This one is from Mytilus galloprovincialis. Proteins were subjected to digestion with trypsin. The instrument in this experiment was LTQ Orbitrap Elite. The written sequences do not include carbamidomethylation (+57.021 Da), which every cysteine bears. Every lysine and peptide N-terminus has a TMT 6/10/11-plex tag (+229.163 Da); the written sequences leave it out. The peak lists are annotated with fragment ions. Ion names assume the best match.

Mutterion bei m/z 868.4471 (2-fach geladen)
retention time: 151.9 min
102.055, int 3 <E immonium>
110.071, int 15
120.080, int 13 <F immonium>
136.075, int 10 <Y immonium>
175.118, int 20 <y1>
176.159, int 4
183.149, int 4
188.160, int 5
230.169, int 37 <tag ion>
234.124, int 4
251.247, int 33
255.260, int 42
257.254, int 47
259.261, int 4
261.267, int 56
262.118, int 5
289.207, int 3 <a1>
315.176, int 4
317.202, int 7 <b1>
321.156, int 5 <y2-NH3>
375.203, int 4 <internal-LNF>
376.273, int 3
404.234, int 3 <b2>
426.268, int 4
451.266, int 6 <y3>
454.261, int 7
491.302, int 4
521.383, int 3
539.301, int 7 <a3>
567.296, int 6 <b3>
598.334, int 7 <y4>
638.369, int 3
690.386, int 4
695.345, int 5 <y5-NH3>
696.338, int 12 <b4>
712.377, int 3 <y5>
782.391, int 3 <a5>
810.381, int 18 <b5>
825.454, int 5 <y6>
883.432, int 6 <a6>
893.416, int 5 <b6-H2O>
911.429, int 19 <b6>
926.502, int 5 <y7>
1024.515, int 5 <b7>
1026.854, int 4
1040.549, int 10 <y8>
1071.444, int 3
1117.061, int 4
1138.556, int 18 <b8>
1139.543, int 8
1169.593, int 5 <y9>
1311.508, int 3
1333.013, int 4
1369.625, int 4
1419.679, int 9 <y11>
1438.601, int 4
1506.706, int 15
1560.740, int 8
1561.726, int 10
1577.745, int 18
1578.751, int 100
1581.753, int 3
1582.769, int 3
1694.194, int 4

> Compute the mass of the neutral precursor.
1734.880 Da = 2 × (m/z − 1.00728).

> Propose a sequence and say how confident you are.
SSYENTLNFLYR
Est. probability: 0.99
Alternatives: n/a

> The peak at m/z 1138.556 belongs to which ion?
The peak at m/z 1138.556 belongs to b8, i.e. the first 8 residues (SSYENTLN), charge 1+.

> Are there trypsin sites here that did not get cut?
No site was missed.

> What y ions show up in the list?
y1, y3, y4, y5, y6, y7, y8, y9 and y11.

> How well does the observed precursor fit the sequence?
Expected m/z 868.4463; deviation +1.0 ppm.